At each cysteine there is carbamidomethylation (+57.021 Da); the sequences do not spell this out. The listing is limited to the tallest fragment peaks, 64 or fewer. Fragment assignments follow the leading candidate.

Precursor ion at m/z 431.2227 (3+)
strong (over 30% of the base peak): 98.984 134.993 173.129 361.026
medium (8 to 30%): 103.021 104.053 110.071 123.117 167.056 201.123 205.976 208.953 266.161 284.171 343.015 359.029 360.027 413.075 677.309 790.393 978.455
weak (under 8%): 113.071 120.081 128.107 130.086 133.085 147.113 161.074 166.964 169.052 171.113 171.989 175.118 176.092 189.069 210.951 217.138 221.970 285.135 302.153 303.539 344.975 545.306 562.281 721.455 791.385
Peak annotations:
* 173.129 = a(2)
* 677.309 = y(5)
* 104.053 = immonium M
* 110.071 = immonium H
* 284.171 = y(2)
* 978.455 = y(8)
* 790.393 = y(6)
* 266.161 = y(2)-H2O
* 201.123 = b(2)
* 562.281 = y(4)
* 302.153 = internal IGM
* 120.081 = immonium F
* 147.113 = y(1)
* 130.086 = y(1)-NH3
Ranking:
  SIIGMIDMFHK, confident, 99%
Calculated mass: 1290.6465 Da; Precursor mass error: -0.1 ppm; Intensity explained: 40%; Bond coverage: 7 of 10; Precursor neutral mass: 1290.646 Da

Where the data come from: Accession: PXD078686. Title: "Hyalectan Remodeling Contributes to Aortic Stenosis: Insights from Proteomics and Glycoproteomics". Source species: Homo sapiens. Recorded for this sample: material: aortic valve leaflet; extract: 4 M guanidine hydrochloride extract (core matrisome), deglycosylated. The proteins had been digested by trypsin. Spectra were acquired by HCD fragmentation; the instrument was Q Exactive HF.